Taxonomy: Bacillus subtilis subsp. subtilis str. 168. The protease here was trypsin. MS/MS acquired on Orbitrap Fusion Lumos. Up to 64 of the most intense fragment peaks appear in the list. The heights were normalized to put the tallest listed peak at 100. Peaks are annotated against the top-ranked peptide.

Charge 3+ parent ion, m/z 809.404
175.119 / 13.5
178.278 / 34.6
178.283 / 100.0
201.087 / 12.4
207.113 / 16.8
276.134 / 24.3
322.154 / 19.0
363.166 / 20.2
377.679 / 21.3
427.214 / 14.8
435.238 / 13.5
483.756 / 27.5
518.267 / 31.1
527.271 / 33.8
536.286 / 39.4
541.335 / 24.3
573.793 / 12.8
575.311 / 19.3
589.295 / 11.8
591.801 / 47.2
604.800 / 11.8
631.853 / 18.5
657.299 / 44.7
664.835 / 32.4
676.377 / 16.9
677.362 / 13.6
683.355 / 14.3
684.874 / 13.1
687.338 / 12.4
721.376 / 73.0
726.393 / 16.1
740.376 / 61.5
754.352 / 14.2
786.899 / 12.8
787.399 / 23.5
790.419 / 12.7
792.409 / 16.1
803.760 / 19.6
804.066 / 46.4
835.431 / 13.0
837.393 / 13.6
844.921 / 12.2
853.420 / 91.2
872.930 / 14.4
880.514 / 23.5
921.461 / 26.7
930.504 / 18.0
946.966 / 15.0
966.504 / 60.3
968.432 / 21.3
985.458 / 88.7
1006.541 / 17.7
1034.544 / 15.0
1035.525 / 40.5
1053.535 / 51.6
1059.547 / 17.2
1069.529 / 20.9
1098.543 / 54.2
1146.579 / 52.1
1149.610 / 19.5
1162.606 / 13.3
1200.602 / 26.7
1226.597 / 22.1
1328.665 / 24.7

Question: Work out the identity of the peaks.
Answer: 175.119 y1 +R, 322.154 y2 +M[+15.9949], 435.238 y3 +L, 536.286 y4 +T, 683.355 y5 +F, 740.376 y6 +G, 985.458 y8 +MN, 1098.543 y9 +L, 1226.597 y10 +Q, 687.338 y11++ +F, 787.399 y13++ +LS, 657.299 b5, 754.352 b6 +P, 377.679 b6++, 853.420 b7 +V, 427.214 b7++, 966.504 b8 +L, 483.756 b8++, 1053.535 b9 +S, 527.271 b9++, 1200.602 b10 +F, 1328.665 b11 +Q, 664.835 b11++, 721.376 b12++ +L, 786.899 b13++ +M, 676.377 y6-CH4SO, 790.419 y7-CH4SO, 837.393 y7-NH3, 921.461 y8-CH4SO, 968.432 y8-NH3, 1034.544 y9-CH4SO, 1162.606 y10-CH4SO, 604.800 y10-H2O++, 1035.525 b9-H2O, 591.801 b10-H2O++, 276.134 internal FQ, 363.166 internal SFQ

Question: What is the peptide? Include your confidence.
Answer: HQIYDPVLSFQLMNGFTLM[+15.9949]R
Assignment confidence: confident, 99%
Other candidates: none

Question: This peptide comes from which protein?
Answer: Probable hydrolase YhcX (yhcX, P54608), residues 169 to 188.

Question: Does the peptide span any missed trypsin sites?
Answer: No.

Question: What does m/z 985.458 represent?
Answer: m/z 985.458 = y8; the last 8 residues (MNGFTLMR), charge 1+.

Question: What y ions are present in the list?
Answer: y1, y2, y3, y4, y5, y6, y8, y9, y10, y11 and y13.